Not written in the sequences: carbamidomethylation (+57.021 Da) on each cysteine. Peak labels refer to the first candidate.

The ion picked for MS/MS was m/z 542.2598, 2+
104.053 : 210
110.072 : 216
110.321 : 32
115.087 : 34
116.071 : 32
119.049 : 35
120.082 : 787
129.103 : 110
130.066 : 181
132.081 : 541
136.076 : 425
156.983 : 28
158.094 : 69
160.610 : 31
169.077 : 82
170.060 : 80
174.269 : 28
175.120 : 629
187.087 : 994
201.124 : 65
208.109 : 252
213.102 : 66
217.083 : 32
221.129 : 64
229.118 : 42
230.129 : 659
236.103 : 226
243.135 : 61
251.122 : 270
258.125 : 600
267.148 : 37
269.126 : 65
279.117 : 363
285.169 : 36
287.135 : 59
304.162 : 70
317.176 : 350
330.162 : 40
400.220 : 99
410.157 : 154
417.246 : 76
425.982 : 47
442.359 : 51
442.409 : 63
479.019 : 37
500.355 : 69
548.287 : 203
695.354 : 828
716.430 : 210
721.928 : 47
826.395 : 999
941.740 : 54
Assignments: 104.053 [immonium M]; 120.082 [immonium F]; 158.094 [y1-NH3]; 175.120 [y1]; 230.129 [a2]; 243.135 [internal LE]; 251.122 [internal MF-CO]; 258.125 [b2]; 279.117 [internal MF]; 287.135 [y2-NH3]; 304.162 [y2]; 400.220 [y3-NH3]; 410.157 [internal MFM]; 417.246 [y3]; 548.287 [y4]; 695.354 [y5]; 826.395 [y6]
Suggested sequence: AWMFMLER (99%)
Error: +0.8 ppm | Cleavages seen: 6 of 7 | Observed mass: 1082.505 Da

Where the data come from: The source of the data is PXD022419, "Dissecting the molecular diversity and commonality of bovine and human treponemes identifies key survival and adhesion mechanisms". Recorded for this sample: material: cell pellet. Peptides were produced with trypsin as the protease. Measurements were performed with Q Exactive as the instrument.